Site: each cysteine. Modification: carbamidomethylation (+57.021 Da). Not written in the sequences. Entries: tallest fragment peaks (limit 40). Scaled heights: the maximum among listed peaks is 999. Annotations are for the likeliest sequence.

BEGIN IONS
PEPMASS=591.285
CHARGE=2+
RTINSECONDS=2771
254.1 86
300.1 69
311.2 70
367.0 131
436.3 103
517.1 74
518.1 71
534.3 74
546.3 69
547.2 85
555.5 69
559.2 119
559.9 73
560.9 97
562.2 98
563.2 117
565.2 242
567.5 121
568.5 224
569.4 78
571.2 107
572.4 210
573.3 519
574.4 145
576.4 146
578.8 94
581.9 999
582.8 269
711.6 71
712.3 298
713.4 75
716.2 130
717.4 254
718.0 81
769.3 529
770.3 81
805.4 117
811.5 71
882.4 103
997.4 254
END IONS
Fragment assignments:
- y3, 436.3
- y4, 565.2
- y5, 712.3
- y6, 769.3
- y7, 882.4
- y8, 997.4
- b3, 300.1
- p-18^2, 581.9
- y5 M+1, 713.4
- y6 M+1, 770.3
Assignment: ALS(+27.99)IGFETCR (80%); (+27.99)-ALSIGFETCR (10%)
Same sequence; the site is what is uncertain.
Species: Homo sapiens

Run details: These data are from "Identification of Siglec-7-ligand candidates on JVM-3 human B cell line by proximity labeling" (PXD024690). In terms of species, the sample is from Homo sapiens. Sample details: strain: JVM-3; material: cells; treatment: Siglec-7(R124A)-Fc binding-deficient control bait; extract: streptavidin pull-down of proximity-biotinylated proteins. Proteins were proteolysed with trypsin. Precursors were fragmented using CID; instrument: LTQ Orbitrap Elite. Fragment tolerance: 0.5 m/z.